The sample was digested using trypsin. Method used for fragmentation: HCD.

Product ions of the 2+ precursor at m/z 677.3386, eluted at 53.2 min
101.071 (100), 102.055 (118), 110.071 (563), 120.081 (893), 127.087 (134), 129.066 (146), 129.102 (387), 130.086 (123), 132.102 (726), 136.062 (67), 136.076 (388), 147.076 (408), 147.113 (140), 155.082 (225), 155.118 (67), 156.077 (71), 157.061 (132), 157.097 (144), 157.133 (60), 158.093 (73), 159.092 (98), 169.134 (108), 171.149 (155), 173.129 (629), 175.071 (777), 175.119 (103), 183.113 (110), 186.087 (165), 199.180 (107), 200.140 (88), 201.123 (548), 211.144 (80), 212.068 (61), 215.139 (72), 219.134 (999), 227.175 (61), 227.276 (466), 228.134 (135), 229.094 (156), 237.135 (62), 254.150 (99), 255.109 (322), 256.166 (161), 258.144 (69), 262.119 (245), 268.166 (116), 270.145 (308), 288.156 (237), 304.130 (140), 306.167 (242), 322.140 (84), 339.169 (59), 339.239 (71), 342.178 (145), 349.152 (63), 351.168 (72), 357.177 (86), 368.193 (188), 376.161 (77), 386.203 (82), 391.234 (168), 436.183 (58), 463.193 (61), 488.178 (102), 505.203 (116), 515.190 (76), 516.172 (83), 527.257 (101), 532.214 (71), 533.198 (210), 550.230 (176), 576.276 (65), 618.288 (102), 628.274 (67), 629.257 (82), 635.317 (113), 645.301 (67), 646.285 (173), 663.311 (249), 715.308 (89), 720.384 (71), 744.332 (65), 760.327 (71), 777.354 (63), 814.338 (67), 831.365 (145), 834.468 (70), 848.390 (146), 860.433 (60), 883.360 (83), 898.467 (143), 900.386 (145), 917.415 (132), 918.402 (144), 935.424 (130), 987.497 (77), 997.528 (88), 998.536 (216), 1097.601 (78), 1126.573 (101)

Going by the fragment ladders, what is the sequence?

The precursor appears at m/z 677.3386 with charge 2+; its neutral mass is 1352.663 Da.

y ladder (C-terminus first), start = water + proton (19.018):
y1 132.102: +113.084 = L/I
y2 219.134: +87.032 = S
y3 306.167: +87.033 = S
Taking the last y ion from MH+ leaves 1047.50 = an unresolved gap

Starting from a proton (1.007), the b series reads from the N-terminus:
b2 175.071: +174.064 = a gap consistent with A + C, or S + S
b3 322.140: +147.069 = F
b4 436.183: +114.043 = N
b5 550.230: +114.047 = N
b6 663.311: +113.081 = L/I
b7 777.354: +114.043 = N
b8 848.390: +71.036 = A
b9 935.424: +87.034 = S

Joining the ladders at b 935.424 and y 306.167: 113.09 = L/I

These singly charged ions give only part of the sequence: [gap 174.064]FNNLNASLSSL. Any L could be I.

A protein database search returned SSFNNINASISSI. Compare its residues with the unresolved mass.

- SS: calculated 174.064, observed 174.064
Whole peptide: calculated 1352.657 Da, measured 1352.663.

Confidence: firm, 99%
What each peak is: 219.134 = y2, 120.081 = F immonium, 175.071 = b2, 132.102 = y1, 201.123 = y2-H2O, 147.076 = a2, 663.311 = b6, 262.119 = internal-FN, 306.167 = y3, 288.156 = y3-H2O, 533.198 = b5-NH3, 550.230 = b5, 646.285 = b6-NH3, 186.087 = internal-NA, 229.094 = internal-NN, 848.390 = b8, 831.365 = b8-NH3, 342.178 = internal-NNI, 918.402 = b9-NH3, 304.130 = b3-H2O, 228.134 = internal-NI, 917.415 = b9-H2O, 157.061 = b2-H2O, 935.424 = b9, 635.317 = a6, 200.140 = internal-NI-CO, 322.140 = b3, 386.203 = internal-INAS, 376.161 = internal-FNN, 158.093 = internal-NA-CO, 760.327 = b7-NH3, 532.214 = b5-H2O, 645.301 = b6-H2O, 777.354 = b7, 349.152 = internal-SFN, 463.193 = internal-SFNN, 436.183 = b4